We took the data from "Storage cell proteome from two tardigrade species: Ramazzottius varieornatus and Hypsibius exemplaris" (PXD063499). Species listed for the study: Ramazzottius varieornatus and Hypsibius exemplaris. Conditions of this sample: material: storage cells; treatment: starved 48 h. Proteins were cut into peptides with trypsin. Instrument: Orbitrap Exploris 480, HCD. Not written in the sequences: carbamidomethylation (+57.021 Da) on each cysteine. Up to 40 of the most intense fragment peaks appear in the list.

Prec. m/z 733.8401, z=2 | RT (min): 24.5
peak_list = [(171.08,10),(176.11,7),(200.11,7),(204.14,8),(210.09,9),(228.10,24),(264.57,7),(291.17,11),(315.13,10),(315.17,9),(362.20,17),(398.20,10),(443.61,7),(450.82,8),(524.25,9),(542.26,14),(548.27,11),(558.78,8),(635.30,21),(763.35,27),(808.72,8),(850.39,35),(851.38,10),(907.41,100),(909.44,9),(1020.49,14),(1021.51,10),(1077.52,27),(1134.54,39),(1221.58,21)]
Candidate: GSTSGGLGSGASGEASGK - 99%
Mods: none; Chemical formula: C56H95N19O27; Calculated mass: 1465.6645 Da; Precursor error: +0.8 ppm; Source protein: NADH dehydrogenase [ubiquinone] 1 subunit C2 (RvY_01969-1, A0A1D1UTB4); Residues: 80-97; Precursor neutral mass: 1465.666 Da; Order taken from the database: G1-T3, G10-A11, G13-E14, G17-K18
Fragment matches:
204.14 → y2 +GK
291.17 → y3 +S
362.20 → y4 +A
548.27 → y6 +GE
635.30 → y7 +S
763.35 → y9 +GA
850.39 → y10 +S
907.41 → y11 +G
1020.49 → y12 +L
1077.52 → y13 +G
1134.54 → y14 +G
1221.58 → y15 +S
228.10 → b3-H2O
315.13 → b4-H2O
542.26 → b7-H2O